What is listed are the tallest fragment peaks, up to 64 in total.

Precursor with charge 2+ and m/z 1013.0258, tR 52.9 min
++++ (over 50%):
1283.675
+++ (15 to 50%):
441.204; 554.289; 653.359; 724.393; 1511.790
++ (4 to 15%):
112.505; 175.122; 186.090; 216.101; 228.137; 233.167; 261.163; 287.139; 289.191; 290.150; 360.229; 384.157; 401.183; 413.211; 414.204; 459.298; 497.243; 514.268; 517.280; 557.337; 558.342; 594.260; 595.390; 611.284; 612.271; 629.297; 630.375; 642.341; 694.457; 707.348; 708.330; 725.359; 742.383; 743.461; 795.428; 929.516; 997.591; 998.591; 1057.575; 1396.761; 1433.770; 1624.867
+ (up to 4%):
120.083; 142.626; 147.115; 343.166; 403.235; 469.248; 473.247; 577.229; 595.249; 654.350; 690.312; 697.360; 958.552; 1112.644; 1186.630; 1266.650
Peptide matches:
1. TNANLDLPEQGEIINIDR - almost certain, 99%
Chemical formula: C85H141N25O32
Calculated mass: 2024.0174 Da
Error: +9.7 ppm
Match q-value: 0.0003
Protein: Chromosome partition protein Smc (smc, A0A9Q3SZ95)
Location: 433-450
Taxon: Leuconostoc gasicomitatum
Neutral mass: 2024.037 Da
Order not fixed by the main ion series: T1-N2, G11-I14
Peak identities:
- y1, 175.122
- int NA, 186.090
- b2, 216.101
- int NL, 228.137
- b3, 287.139
- y2, 290.150
- int NLD, 343.166
- b4-17, 384.157
- b4, 401.183
- y3, 403.235
- int ANLD, 414.204
- b5-17, 497.243
- b5, 514.268
- y4, 517.280
- b6-18, 611.284
- b6-17, 612.271
- b6, 629.297
- y11^2, 642.341
- b7-17, 725.359
- b7, 742.383
- y8, 929.516
- y9, 1057.575
- y10, 1186.630
- y11-17, 1266.650
- y11, 1283.675
- y12, 1396.761
- y13, 1511.790
- y14, 1624.867

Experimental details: Sample details: material: bacterial cells; medium: meat simulation medium; time: exponential growth phase. The digest was prepared with trypsin. The fragmentation method was HCD, and the measurements were made on Q Exactive HF-X.